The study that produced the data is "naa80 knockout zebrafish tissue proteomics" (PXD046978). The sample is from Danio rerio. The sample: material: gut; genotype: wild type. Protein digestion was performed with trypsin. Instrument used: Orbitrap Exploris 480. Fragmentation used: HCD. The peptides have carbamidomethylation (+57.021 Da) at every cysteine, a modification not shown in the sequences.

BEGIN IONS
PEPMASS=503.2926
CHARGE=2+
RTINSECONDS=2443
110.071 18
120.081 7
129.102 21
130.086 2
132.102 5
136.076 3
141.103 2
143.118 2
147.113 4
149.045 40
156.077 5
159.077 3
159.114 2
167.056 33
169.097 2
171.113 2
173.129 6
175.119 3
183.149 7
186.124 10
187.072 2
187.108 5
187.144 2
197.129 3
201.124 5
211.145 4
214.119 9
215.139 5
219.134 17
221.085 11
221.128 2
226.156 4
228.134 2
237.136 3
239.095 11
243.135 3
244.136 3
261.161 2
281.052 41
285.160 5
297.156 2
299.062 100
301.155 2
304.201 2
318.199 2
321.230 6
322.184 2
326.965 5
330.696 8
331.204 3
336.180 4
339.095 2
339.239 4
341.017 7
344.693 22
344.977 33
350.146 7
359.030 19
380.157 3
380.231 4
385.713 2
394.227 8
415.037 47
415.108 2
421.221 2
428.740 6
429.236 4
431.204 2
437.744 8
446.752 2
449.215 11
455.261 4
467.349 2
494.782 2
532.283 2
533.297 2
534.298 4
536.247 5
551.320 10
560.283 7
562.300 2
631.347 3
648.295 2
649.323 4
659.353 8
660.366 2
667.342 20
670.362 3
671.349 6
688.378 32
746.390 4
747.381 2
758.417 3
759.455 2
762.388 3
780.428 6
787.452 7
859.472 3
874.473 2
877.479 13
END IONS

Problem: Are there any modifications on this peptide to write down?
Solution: The answer is no.

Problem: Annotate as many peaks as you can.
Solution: 132.102 [y1+ +I], 219.134 [y2+ +S], 318.199 [y3+ +V], 455.261 [y4+ +H], 228.134 [y4++], 667.342 [y6+ +PD], 780.428 [y7+ +L], 877.479 [y8+ +P], 226.156 [b2+ +KP], 339.239 [b3+ +L], 551.320 [b5+ +PD], 688.378 [b6+ +H], 344.693 [b6++], 787.452 [b7+ +V], 394.227 [b7++], 874.473 [b8+ +S], 437.744 [b8++], 201.124 [y2-H2O+], 859.472 [y8-H2O+], 321.230 [b3-H2O+], 534.298 [b5-NH3+], 670.362 [b6-H2O+], 671.349 [b6-NH3+], 336.180 [b6-NH3++], 385.713 [b7-NH3++], 428.740 [b8-H2O++], 759.455 [a7+], 494.782 [parent-NH3++], 350.146 [internal PDH], 449.215 [internal PDHV], 536.247 [internal PDHVS], 560.283 [internal PLPDH], 659.353 [internal PLPDHV], 110.071 [imm(H)]

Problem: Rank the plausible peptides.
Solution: {"KPLPDHVSI": 0.99}

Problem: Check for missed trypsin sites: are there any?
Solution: Missed cleavages: none.

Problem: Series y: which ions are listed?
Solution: y1, y2, y3, y4, y6, y7 and y8.